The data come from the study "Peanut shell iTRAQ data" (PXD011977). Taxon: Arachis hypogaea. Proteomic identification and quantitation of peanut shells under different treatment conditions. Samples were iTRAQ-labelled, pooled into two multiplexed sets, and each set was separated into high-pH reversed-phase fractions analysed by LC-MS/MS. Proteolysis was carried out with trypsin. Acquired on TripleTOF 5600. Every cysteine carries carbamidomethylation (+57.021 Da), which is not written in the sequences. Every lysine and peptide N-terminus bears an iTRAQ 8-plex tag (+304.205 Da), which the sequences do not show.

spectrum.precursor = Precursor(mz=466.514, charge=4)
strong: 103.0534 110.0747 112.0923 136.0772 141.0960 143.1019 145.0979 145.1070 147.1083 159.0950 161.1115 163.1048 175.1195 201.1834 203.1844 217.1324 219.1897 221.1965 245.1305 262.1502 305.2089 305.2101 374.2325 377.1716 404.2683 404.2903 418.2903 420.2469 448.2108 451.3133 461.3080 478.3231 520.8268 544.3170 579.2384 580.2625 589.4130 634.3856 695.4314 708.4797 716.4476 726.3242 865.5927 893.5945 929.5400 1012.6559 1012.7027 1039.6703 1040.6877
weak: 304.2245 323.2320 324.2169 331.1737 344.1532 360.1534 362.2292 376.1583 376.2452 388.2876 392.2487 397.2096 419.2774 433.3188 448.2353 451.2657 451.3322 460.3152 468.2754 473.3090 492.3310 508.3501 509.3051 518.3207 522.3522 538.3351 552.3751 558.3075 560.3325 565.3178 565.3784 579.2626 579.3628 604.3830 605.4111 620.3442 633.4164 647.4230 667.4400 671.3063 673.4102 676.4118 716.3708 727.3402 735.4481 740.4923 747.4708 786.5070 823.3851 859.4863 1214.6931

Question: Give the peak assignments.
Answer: 175.12 y1; 262.15 y2; 377.17 y3; 448.21 y4; 579.26 y5; 726.32 y6; 823.39 y7; 461.31 b2; 893.59 b3; 1040.69 b4; 360.15 y3-17; 634.39 b6-17(2+); 865.59 a3

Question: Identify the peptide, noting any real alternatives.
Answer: VGKFPFMAN(+0.98)SR (confidence 0.99)

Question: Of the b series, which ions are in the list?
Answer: b2, b3 and b4.